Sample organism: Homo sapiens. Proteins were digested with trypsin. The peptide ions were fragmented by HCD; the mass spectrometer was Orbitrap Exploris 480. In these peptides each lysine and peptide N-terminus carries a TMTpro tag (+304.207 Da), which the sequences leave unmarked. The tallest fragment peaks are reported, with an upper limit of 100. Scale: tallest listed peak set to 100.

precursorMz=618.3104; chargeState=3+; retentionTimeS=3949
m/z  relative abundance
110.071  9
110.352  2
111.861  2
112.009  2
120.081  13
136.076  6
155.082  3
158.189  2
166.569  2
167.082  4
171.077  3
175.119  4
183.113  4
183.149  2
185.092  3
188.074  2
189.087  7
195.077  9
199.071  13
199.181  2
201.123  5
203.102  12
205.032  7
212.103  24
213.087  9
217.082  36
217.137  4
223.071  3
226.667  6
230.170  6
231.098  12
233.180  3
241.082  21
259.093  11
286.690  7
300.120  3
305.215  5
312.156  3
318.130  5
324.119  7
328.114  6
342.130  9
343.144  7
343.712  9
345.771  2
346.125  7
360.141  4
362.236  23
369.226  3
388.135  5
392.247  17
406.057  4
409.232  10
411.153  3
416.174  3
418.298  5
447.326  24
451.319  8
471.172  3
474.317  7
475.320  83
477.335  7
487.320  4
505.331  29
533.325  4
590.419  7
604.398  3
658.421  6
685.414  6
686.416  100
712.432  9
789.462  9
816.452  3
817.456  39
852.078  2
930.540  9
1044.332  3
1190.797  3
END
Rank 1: GIPNMLLSEEETES
Chance of being right: 90%
Mods: only the fixed ones; Formula: C72[13C]7H130N16[15N]2O30S; Monoisotopic mass: 1851.9097 Da; Bond coverage: 5 of 13; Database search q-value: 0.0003; From protein: Multifunctional methyltransferase subunit TRM112-like protein (TRMT112, Q9UI30); Residues: 112-125; Measured neutral mass: 1851.909 Da; Order not shown by the fragments: P3-N4, L7-S14
Fragment ions:
internal LS-H2O: 183.113
internal LS: 201.123
internal ET-CO: 203.102
internal PN: 212.103
internal ET-H2O: 213.087
y2-H2O: 217.082
internal ET: 231.098
internal EE-H2O: 241.082
internal EE: 259.093
tag ion: 305.215
y3-H2O: 318.130
internal SEE-H2O: 328.114
internal EET-H2O: 342.130
internal PNM: 343.144
internal SEE: 346.125
internal EET: 360.141
b1: 362.236
internal EEE: 388.135
a2: 447.326
b2: 475.320
a4: 658.421
b4: 686.416
a5: 789.462
b5: 817.456
b6: 930.540